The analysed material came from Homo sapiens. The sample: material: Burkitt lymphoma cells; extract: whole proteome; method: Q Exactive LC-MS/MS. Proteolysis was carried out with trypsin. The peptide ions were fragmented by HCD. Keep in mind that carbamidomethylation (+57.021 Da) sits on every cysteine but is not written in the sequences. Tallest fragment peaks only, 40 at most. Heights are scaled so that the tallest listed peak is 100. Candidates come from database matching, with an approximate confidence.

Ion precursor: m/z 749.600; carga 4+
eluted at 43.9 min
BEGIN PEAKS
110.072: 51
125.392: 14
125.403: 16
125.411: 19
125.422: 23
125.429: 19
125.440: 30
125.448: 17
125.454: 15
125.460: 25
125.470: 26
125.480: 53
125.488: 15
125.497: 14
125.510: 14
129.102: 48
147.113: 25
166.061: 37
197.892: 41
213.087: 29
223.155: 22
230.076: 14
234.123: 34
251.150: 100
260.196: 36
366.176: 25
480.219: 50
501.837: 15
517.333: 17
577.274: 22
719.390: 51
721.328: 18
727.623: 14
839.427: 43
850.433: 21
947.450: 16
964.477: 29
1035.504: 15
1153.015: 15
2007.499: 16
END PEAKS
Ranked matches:
1. LHDNPLTDENKEHEADTANMSDKELK selected as M+1 - 90%
Modifications: none; Elemental formula: C123H196N36O49S; Calculated mass: 2993.3673 Da; Explained intensity: 51%; Bond coverage: 12 of 25; Residues the ladder does not order: L1-H2, T7-T17, S21-D22, K23-E24
Ions assigned:
- 147.113: y1+
- 260.196: y2+
- 517.333: y4+
- 719.390: y6+
- 850.433: y7+
- 964.477: y8+
- 1035.504: y9+
- 1153.015: y20++
- 251.150: b2+
- 366.176: b3+
- 480.219: b4+
- 577.274: b5+
- 129.102: y1-H2O+
- 947.450: y8-NH3+
- 223.155: a2+
- 230.076: int(DN)
- 110.072: immonium H